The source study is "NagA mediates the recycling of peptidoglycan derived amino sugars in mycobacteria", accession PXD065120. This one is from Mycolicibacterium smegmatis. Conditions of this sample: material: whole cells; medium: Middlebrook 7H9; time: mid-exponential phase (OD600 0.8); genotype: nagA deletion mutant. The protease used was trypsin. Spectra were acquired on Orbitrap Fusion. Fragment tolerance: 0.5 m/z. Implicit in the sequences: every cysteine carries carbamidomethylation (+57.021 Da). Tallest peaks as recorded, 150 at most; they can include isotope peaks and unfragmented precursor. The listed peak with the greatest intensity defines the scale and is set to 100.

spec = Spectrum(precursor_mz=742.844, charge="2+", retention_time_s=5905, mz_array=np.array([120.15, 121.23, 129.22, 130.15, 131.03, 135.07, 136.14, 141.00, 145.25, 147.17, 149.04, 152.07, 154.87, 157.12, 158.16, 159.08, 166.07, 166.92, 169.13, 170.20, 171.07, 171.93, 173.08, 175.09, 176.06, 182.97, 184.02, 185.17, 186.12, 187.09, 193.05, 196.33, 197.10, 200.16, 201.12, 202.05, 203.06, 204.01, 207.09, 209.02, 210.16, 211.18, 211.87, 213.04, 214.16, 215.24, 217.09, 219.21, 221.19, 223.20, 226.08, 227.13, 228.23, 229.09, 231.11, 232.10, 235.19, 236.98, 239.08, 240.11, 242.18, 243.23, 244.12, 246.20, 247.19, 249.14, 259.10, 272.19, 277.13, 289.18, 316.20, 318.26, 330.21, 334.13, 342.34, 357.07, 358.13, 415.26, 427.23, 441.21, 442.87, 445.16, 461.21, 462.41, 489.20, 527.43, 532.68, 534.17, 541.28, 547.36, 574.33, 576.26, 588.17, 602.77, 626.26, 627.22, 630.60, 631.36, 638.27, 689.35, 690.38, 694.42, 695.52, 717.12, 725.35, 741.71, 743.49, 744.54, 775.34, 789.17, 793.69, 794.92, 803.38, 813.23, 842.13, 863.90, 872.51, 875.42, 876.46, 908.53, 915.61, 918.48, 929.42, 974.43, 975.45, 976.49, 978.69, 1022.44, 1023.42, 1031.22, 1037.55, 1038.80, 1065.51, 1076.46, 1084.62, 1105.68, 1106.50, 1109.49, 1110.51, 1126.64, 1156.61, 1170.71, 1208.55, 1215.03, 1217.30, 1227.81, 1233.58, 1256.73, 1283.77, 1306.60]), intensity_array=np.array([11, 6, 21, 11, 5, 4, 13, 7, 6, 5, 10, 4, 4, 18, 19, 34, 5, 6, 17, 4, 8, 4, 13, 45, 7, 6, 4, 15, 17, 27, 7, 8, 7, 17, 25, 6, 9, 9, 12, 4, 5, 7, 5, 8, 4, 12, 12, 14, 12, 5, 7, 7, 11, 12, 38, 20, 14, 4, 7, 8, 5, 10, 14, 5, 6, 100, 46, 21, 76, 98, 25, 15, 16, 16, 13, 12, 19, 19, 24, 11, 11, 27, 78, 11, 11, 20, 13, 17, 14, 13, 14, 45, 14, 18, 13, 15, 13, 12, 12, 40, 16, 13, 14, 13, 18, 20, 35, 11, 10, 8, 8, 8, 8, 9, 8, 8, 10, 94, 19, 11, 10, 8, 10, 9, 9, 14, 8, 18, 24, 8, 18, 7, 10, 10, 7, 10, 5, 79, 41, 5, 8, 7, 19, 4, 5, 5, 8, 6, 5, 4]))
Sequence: EFVSFWLDGDNR
Est. probability: 0.99
Other candidates: none in contention
Mods: none; Explained intensity: 40%; Bond coverage: 9 of 11; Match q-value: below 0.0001; Protein: Ferredoxin reductase (MSMEI_3512, I7FET0); Position in protein: 356-367; Residues whose order the peaks leave open: E1-F2, G9-D10
Identified fragments:
- imm. F, 120.15
- y(1)-H2O, 157.12
- imm. W, 159.08
- y(1), 175.09
- a(2), 249.14
- b(2)-H2O, 259.10
- y(2)-NH3, 272.19
- b(2), 277.13
- y(2), 289.18
- b(3)-H2O, 358.13
- b(4)-H2O, 445.16
- y(4), 461.21
- y(5), 576.26
- y(6), 689.35
- y(6) iso1, 690.38
- y(7), 875.42
- y(7) iso1, 876.46
- y(8), 1022.44
- y(9), 1109.49
- y(9) iso1, 1110.51
- y(10), 1208.55